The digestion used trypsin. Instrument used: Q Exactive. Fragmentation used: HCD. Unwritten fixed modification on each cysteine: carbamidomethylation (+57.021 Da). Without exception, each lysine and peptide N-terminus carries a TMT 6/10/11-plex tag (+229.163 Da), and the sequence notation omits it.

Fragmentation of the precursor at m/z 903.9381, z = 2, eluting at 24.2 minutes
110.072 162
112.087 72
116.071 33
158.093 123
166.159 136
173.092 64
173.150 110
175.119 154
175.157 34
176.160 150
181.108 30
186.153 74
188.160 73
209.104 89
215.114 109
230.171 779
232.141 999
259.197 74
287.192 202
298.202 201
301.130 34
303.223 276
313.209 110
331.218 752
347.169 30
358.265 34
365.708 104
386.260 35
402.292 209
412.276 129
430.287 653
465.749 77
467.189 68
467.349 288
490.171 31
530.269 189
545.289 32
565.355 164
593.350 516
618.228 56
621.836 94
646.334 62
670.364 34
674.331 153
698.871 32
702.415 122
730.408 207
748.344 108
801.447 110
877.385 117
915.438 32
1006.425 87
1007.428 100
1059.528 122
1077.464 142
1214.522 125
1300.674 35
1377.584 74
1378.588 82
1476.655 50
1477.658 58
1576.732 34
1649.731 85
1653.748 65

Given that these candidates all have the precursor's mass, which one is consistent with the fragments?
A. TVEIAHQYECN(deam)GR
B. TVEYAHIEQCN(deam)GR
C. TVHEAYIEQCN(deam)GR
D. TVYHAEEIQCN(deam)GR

Candidate D.

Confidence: high
Annotated peaks: 175.119 y1, 232.141 y2, 347.169 y3, 748.344 y6, 877.385 y7, 1006.425 y8, 1077.464 y9, 1214.522 y10, 1377.584 y11, 1476.655 y12, 331.218 b1, 430.287 b2, 593.350 b3, 730.408 b4, 801.447 b5, 465.749 b6++, 1059.528 b7, 530.269 b7++, 1300.674 b9, 158.093 y1-NH3, 215.114 y2-NH3, 490.171 y4-NH3, 618.228 y5-NH3, 412.276 b2-H2O, 303.223 a1, 402.292 a2, 565.355 a3, 702.415 a4, 181.108 int(HA-CO), 209.104 int(HA), 301.130 int(YH), 467.189 int(HAEE), 110.072 imm H, 112.087 imm R-NH3, 230.171 cleaved tag, 1007.428 y8 isotope, 1378.588 y11 isotope, 1477.658 y12 isotope